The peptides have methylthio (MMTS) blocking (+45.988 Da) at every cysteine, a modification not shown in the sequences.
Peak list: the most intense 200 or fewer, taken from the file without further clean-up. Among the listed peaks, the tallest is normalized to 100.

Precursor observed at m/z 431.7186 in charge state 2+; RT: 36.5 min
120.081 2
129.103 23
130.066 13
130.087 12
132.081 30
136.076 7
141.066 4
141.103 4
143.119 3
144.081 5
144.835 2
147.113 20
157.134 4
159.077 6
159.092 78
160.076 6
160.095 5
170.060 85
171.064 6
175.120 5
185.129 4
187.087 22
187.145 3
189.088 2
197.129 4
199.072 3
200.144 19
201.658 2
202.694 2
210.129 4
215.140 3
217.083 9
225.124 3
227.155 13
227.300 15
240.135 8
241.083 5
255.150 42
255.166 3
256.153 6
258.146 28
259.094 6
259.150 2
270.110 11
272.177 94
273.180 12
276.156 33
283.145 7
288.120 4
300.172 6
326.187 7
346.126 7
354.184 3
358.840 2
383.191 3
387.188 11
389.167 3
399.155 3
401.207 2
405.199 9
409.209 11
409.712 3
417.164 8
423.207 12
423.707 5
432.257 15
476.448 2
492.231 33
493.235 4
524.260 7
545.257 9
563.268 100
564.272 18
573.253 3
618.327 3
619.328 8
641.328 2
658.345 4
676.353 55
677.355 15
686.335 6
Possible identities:
1. WIASEEK | high
Calculated monoisotopic mass: 861.4232 Da; Error: -0.7 ppm; Intensity explained: 62%; Cleavages seen: 6 of 6; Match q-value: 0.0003; Observed mass: 861.423 Da; Residues the ladder does not order: none
Identified fragments: 147.113: y1 | 276.156: y2 | 405.199: y3 | 492.231: y4 | 563.268: y5 | 676.353: y6 | 300.172: b2 | 129.103: y1-H2O | 130.087: y1-NH3 | 258.146: y2-H2O | 387.188: y3-H2O | 545.257: y5-H2O | 658.345: y6-H2O | 272.177: a2 | 423.207: p-NH3^2+ | 141.066: internal-AS-H2O | 157.134: internal-IA-CO | 159.077: internal-AS | 185.129: internal-IA | 189.088: internal-SE-CO | 199.072: internal-SE-H2O | 217.083: internal-SE | 241.083: internal-EE-H2O | 259.094: internal-EE | 270.110: internal-ASE-H2O | 288.120: internal-ASE | 346.126: internal-SEE | 401.207: internal-IASE | 417.164: internal-ASEE | 159.092: imm W | 160.095: imm W 13C | 259.150: y2-H2O 13C | 273.180: a2 13C | 423.707: p-NH3^2+ 13C | 493.235: y4 13C | 564.272: y5 13C | 677.355: y6 13C

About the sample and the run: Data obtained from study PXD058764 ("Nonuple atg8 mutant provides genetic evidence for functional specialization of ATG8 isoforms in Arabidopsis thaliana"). Source organism: Arabidopsis thaliana. Experimental condition: strain: Col-0; material: seedlings, 7-day-old; extract: streptavidin pull-down of biotinylated proteins, on-bead trypsin digest. Proteins were cut into peptides with trypsin. Note that the data were acquired on Orbitrap Exploris 480 with HCD fragmentation.